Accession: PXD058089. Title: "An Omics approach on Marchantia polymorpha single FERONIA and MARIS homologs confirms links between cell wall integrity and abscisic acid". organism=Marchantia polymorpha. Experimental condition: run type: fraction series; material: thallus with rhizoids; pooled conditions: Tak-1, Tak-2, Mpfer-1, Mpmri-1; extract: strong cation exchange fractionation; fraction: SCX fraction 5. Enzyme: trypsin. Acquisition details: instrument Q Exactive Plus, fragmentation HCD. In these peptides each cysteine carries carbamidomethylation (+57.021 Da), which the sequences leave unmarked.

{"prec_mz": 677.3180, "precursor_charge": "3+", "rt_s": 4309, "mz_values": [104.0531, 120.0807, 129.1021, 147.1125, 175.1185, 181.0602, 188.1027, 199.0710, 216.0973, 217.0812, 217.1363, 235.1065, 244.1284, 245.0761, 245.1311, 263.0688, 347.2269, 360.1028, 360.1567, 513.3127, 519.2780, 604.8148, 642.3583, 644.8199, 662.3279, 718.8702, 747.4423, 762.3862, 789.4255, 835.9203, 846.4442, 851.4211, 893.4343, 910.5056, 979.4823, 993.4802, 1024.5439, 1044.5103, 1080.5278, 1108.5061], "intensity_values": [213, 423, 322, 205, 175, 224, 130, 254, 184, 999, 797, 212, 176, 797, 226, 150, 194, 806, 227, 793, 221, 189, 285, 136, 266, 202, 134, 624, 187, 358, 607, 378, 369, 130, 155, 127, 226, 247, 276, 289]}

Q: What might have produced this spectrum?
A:
1) DEDFSIDKTQGFQGDSLK (very strong)

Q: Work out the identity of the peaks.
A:
mz,ion
147.1125,y1
347.2269,y3
519.2780,y5
851.4211,y8
979.4823,y9
1080.5278,y10
604.8148,y11²⁺
662.3279,y12²⁺
718.8702,y13²⁺
762.3862,y14²⁺
835.9203,y15²⁺
893.4343,y16²⁺
245.0761,b2
360.1028,b3
129.1021,y1-H2O
217.0812,a2
235.1065,internal FS
244.1284,internal DK
120.0807,imm. F